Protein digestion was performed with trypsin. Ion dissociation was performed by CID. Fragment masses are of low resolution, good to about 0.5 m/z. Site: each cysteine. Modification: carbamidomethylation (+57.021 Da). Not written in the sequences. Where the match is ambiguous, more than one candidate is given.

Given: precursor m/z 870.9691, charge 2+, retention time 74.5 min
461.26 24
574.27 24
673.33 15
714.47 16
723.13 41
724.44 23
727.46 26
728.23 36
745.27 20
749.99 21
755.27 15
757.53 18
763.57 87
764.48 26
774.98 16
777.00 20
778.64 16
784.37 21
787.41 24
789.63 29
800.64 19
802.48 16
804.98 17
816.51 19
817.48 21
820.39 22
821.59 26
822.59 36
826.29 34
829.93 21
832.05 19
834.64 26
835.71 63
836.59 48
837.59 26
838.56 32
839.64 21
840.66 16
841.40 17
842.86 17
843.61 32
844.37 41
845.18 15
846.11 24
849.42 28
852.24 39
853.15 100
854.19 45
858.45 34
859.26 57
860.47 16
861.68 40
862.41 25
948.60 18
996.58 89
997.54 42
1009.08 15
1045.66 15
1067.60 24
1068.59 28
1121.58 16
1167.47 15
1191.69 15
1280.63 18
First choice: ALENDMAPILVIATNR (0.99)
Modifications: none; Formula: C75H129N21O24S; Precursor mass error: -0.2 ppm; Matched intensity: 25%; Measured neutral mass: 1739.924 Da; Order taken from the database: L2-E3, N4-M6, P8-L10, A13-R16
Assigned peaks:
461.26 24 y4
574.27 24 y5
673.33 15 y6
714.47 16 y13++
723.13 41 ?
724.44 23 ?
727.46 26 ?
728.23 36 b7-NH3
745.27 20 b7
749.99 21 ?
755.27 15 ?
757.53 18 ?
763.57 87 ?
764.48 26 ?
774.98 16 ?
777.00 20 ?
778.64 16 ?
784.37 21 ?
787.41 24 ?
789.63 29 ?
800.64 19 ?
802.48 16 ?
804.98 17 ?
816.51 19 ?
817.48 21 ?
820.39 22 ?
821.59 26 ?
822.59 36 ?
826.29 34 ?
829.93 21 ?
832.05 19 ?
834.64 26 ?
835.71 63 y15++
836.59 48 ?
837.59 26 ?
838.56 32 ?
839.64 21 ?
840.66 16 ?
841.40 17 ?
842.86 17 ?
843.61 32 ?
844.37 41 ?
845.18 15 ?
846.11 24 ?
849.42 28 ?
852.24 39 ?
853.15 100 ?
854.19 45 ?
858.45 34 ?
859.26 57 ?
860.47 16 ?
861.68 40 precursor-H2O++
862.41 25 ?
948.60 18 ?
996.58 89 y9
997.54 42 y9 iso1
1009.08 15 ?
1045.66 15 ?
1067.60 24 y10
1068.59 28 b10
1121.58 16 ?
1167.47 15 b11
1191.69 15 ?
1280.63 18 b12